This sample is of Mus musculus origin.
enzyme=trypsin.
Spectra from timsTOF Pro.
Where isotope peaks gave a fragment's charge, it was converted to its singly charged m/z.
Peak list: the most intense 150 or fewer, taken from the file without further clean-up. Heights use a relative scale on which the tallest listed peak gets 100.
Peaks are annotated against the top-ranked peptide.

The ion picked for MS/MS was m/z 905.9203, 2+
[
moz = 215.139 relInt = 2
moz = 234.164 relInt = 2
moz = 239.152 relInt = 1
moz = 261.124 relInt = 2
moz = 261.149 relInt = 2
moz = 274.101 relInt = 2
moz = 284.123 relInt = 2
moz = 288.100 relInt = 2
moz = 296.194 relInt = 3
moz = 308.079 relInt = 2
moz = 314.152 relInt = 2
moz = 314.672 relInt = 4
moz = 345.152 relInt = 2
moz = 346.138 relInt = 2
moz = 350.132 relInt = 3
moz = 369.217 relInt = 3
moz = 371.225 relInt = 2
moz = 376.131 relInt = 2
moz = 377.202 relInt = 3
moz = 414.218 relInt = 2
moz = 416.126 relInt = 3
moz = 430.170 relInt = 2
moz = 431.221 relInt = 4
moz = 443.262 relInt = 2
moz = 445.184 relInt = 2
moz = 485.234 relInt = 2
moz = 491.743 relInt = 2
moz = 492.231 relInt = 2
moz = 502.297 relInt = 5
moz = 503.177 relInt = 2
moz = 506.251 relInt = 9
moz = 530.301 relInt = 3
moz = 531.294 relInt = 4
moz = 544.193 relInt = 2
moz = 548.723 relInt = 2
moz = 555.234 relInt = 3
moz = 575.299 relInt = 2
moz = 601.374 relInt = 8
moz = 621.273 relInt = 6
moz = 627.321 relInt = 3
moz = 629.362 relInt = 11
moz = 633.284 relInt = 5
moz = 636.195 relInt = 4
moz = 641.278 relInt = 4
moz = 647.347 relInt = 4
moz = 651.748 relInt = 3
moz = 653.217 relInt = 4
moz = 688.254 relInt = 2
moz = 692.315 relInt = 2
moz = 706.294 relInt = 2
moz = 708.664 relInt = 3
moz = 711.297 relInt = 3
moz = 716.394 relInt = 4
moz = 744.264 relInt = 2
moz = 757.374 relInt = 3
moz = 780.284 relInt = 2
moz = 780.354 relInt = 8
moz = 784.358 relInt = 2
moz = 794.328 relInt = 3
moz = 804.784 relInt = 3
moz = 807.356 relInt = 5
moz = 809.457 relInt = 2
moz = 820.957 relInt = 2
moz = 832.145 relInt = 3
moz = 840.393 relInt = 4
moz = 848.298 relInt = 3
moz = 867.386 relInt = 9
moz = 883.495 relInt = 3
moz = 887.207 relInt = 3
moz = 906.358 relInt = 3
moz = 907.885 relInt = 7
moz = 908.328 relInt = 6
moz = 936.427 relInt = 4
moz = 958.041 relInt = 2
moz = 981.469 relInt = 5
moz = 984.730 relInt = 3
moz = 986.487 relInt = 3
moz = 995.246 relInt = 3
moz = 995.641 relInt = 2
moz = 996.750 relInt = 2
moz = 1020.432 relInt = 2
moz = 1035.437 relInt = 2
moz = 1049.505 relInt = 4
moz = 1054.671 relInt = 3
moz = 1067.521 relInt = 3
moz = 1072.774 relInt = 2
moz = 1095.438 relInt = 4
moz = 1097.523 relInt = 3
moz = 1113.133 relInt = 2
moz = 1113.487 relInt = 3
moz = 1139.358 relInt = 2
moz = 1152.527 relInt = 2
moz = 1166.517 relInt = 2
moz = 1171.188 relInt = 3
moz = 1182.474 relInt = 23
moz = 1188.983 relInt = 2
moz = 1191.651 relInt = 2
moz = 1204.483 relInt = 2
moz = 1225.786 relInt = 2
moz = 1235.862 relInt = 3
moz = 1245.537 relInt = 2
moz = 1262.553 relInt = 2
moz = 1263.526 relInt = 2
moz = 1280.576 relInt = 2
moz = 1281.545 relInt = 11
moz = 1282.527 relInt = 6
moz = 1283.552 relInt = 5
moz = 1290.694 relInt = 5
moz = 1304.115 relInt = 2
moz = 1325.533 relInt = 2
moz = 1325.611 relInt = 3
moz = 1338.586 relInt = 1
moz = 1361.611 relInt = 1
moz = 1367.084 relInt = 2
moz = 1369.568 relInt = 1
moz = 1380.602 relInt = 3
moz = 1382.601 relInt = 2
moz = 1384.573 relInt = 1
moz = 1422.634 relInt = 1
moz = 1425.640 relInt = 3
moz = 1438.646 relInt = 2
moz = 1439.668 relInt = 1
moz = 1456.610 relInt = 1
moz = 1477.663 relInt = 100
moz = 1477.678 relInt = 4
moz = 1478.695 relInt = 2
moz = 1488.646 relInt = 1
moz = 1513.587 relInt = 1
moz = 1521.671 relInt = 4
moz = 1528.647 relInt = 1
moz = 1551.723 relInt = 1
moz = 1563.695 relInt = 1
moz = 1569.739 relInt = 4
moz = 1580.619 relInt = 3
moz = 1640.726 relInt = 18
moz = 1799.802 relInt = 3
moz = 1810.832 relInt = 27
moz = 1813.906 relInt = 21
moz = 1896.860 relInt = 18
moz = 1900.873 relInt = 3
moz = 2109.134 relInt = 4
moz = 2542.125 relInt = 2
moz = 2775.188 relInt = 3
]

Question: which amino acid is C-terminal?
Lysine, K.

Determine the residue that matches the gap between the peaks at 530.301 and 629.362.
Gap: 99.061 | Match: valine (V) | Residue mass: 99.068

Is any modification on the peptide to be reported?
Yes; carbamidomethylation on C8.

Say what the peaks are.
* 377.202 = y3 +ETK
* 506.251 = y4 +E
* 621.273 = y5 +D
* 807.356 = y6 +W
* 1095.438 = y8 +C(+57.02)Q
* 1182.474 = y9 +S
* 1281.545 = y10 +V
* 641.278 = y10^2
* 1380.602 = y11 +V
* 1477.663 = y12 +P
* 1640.726 = y13 +Y
* 431.221 = b4
* 530.301 = b5 +V
* 629.362 = b6 +V
* 716.394 = b7 +S
* 1563.695 = b13
* 1263.526 = y10-H2O
* 986.487 = b9-H2O
* 601.374 = a6
* 1810.832 = parent
* 376.131 = int. SC(+57.02)Q
* 430.170 = int. QWD

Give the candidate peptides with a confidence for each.
IGYPVVSC(+57.02)QWDEETK
Confidence in the match: 0.99

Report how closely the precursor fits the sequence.
Since the calculated m/z is 905.9195, the error works out to +0.9 ppm.

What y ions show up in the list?
y3, y4, y5, y6, y8, y9, y10, y11, y12 and y13.

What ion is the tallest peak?
Ion: y12. m/z: 1477.663. Corresponds to the last 12 residues (PVVSCQWDEETK), charge 1+.

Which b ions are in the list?
b4, b5, b6, b7 and b13.